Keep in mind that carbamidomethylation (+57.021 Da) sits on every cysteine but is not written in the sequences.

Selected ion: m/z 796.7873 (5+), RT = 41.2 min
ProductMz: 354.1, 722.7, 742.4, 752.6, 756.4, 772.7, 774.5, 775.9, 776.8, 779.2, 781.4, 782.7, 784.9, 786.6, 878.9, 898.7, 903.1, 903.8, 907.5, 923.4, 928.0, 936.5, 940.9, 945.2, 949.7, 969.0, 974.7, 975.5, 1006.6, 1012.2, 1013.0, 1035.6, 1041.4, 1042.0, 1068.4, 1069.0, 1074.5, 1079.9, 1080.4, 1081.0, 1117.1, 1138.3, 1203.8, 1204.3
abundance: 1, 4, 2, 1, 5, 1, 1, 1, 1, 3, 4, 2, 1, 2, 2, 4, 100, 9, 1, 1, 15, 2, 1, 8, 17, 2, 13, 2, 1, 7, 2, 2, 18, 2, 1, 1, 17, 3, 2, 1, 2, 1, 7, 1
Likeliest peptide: DSVSSSSSM[Oxidation]SSSDTVIDLSLPSLGLGRSRENLAGAHMGR 35%; else DSVSSSSSMSSSDTVIDLSLPSLGLGRSRENLAGAHM[Oxidation]GR 20%; else AQSALTEEMLESSDASQSSSVSVEHSYALLLTEHSKK 5%
Neutral mass: 3978.900 Da
Fragment ions, taking the likeliest candidate:
* 756.4 = y14++
* 945.2 = b19++

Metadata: The material is from Homo sapiens. Protein cleavage by trypsin. MS used: LTQ Orbitrap Velos. The fragment scans are low resolution (about ±0.5 m/z).